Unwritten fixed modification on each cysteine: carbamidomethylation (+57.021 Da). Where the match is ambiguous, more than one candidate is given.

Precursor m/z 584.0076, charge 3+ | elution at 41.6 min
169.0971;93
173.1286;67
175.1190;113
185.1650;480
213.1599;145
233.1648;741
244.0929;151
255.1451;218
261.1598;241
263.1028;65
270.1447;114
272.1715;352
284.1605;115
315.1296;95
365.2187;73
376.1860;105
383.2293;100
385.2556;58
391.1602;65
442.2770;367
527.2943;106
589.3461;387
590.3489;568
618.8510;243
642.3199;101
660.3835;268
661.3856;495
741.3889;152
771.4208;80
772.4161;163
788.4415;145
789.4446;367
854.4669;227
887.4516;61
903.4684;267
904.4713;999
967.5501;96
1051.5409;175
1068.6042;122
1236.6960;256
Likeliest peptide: VISTIPATLLVDHVGSK
Certainty: 0.99
Alternatives: none
Molecular formula: C79H136N20O24
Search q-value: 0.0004
Observed mass: 1749.001 Da
Interpreted peaks: 185.1650 (a2); 213.1599 (b2); 255.1451 (y5-18^2); 270.1447 (internal PAT); 383.2293 (b4-18); 527.2943 (y5); 618.8510 (y12^2); 642.3199 (y6); 741.3889 (y7); 854.4669 (y8); 967.5501 (y9); 1068.6042 (y10); 1236.6960 (y12)

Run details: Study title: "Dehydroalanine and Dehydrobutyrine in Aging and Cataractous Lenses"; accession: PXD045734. The sample material stems from Homo sapiens. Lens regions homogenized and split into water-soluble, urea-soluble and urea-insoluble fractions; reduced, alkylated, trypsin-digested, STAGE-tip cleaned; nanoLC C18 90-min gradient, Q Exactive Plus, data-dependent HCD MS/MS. The sample: material: lens fiber cells; extract: urea-insoluble fraction. Protease used: trypsin. Fragmented using HCD.